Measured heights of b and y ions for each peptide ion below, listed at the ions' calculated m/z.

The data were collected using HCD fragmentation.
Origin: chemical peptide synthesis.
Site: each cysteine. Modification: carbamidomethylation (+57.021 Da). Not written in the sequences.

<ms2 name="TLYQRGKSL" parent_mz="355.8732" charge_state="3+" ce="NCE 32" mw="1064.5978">
<ms2>
<pt mass="132.102" rel_int="59" ion="y1+"/>
<pt mass="215.139" rel_int="19" ion="b2+"/>
<pt mass="219.134" rel_int="67" ion="y2+"/>
<pt mass="344.709" rel_int="16" ion="y6++"/>
<pt mass="404.250" rel_int="10" ion="y4+"/>
<pt mass="426.240" rel_int="99" ion="y7++"/>
<pt mass="482.782" rel_int="14" ion="y8++"/>
<pt mass="560.352" rel_int="38" ion="y5+"/>
<pt mass="688.410" rel_int="100" ion="y6+"/>
<pt mass="851.473" rel_int="75" ion="y7+"/>
</ms2>
</ms2>

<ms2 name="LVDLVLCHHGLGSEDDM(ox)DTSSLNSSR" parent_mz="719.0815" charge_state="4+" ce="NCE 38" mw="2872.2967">
<ms2>
<pt mass="175.119" rel_int="51" ion="y1+"/>
<pt mass="213.160" rel_int="35" ion="b2+"/>
<pt mass="262.151" rel_int="7" ion="y2+"/>
<pt mass="328.187" rel_int="82" ion="b3+"/>
<pt mass="349.183" rel_int="27" ion="y3+"/>
<pt mass="441.271" rel_int="13" ion="b4+"/>
<pt mass="463.226" rel_int="61" ion="y4+"/>
<pt mass="576.310" rel_int="46" ion="y5+"/>
<pt mass="663.342" rel_int="63" ion="y6+"/>
<pt mass="701.369" rel_int="10" ion="b13++"/>
<pt mass="750.374" rel_int="100" ion="y7+"/>
<pt mass="823.404" rel_int="14" ion="b15++"/>
<pt mass="851.422" rel_int="38" ion="y8+"/>
<pt mass="880.917" rel_int="23" ion="b16++"/>
<pt mass="966.449" rel_int="28" ion="y9+"/>
</ms2>
</ms2>

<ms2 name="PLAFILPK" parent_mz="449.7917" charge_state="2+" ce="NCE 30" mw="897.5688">
<ms2>
<pt mass="147.113" rel_int="10" ion="y1+"/>
<pt mass="211.144" rel_int="41" ion="b2+"/>
<pt mass="244.166" rel_int="100" ion="y2+"/>
<pt mass="282.181" rel_int="25" ion="b3+"/>
<pt mass="357.250" rel_int="21" ion="y3+"/>
<pt mass="429.250" rel_int="23" ion="b4+"/>
<pt mass="470.334" rel_int="6" ion="y4+"/>
<pt mass="542.334" rel_int="22" ion="b5+"/>
<pt mass="617.402" rel_int="15" ion="y5+"/>
<pt mass="655.418" rel_int="9" ion="b6+"/>
<pt mass="688.439" rel_int="85" ion="y6+"/>
<pt mass="801.523" rel_int="44" ion="y7+"/>
</ms2>
</ms2>

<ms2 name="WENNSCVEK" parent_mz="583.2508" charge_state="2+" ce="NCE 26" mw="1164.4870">
<ms2>
<pt mass="147.113" rel_int="13" ion="y1+"/>
<pt mass="276.155" rel_int="13" ion="y2+"/>
<pt mass="316.129" rel_int="34" ion="b2+"/>
<pt mass="375.224" rel_int="6" ion="y3+"/>
<pt mass="430.172" rel_int="6" ion="b3+"/>
<pt mass="535.254" rel_int="4" ion="y4+"/>
<pt mass="544.215" rel_int="2" ion="b4+"/>
<pt mass="622.286" rel_int="11" ion="y5+"/>
<pt mass="631.247" rel_int="2" ion="b5+"/>
<pt mass="736.329" rel_int="16" ion="y6+"/>
<pt mass="850.372" rel_int="100" ion="y7+"/>
<pt mass="979.415" rel_int="43" ion="y8+"/>
<pt mass="1019.389" rel_int="2" ion="b8+"/>
</ms2>
</ms2>

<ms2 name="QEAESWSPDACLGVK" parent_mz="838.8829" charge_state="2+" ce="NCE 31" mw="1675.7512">
<ms2>
<pt mass="147.113" rel_int="16" ion="y1+"/>
<pt mass="246.181" rel_int="3" ion="y2+"/>
<pt mass="258.108" rel_int="25" ion="b2+"/>
<pt mass="303.203" rel_int="20" ion="y3+"/>
<pt mass="329.146" rel_int="20" ion="b3+"/>
<pt mass="416.287" rel_int="17" ion="y4+"/>
<pt mass="458.188" rel_int="5" ion="b4+"/>
<pt mass="545.220" rel_int="4" ion="b5+"/>
<pt mass="576.317" rel_int="13" ion="y5+"/>
<pt mass="647.354" rel_int="30" ion="y6+"/>
<pt mass="762.381" rel_int="11" ion="y7+"/>
<pt mass="859.434" rel_int="100" ion="y8+"/>
<pt mass="946.466" rel_int="95" ion="y9+"/>
<pt mass="1132.546" rel_int="35" ion="y10+"/>
<pt mass="1219.578" rel_int="30" ion="y11+"/>
<pt mass="1348.620" rel_int="17" ion="y12+"/>
<pt mass="1419.657" rel_int="17" ion="y13+"/>
</ms2>
</ms2>

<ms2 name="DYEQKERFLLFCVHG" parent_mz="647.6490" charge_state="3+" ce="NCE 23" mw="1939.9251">
<ms2>
<pt mass="213.098" rel_int="73" ion="y2+"/>
<pt mass="279.098" rel_int="57" ion="b2+"/>
<pt mass="312.167" rel_int="14" ion="y3+"/>
<pt mass="408.140" rel_int="31" ion="b3+"/>
<pt mass="472.197" rel_int="11" ion="y4+"/>
<pt mass="475.222" rel_int="16" ion="b7++"/>
<pt mass="548.757" rel_int="20" ion="b8++"/>
<pt mass="574.805" rel_int="27" ion="y9++"/>
<pt mass="605.299" rel_int="81" ion="b9++"/>
<pt mass="619.266" rel_int="68" ion="y5+"/>
<pt mass="639.327" rel_int="69" ion="y10++"/>
<pt mass="661.841" rel_int="60" ion="b10++"/>
<pt mass="703.374" rel_int="53" ion="y11++"/>
<pt mass="732.350" rel_int="68" ion="y6+"/>
<pt mass="735.375" rel_int="11" ion="b11++"/>
<pt mass="767.403" rel_int="96" ion="y12++"/>
<pt mass="815.390" rel_int="29" ion="b12++"/>
<pt mass="831.925" rel_int="100" ion="y13++"/>
<pt mass="845.434" rel_int="15" ion="y7+"/>
<pt mass="864.924" rel_int="46" ion="b13++"/>
</ms2>
</ms2>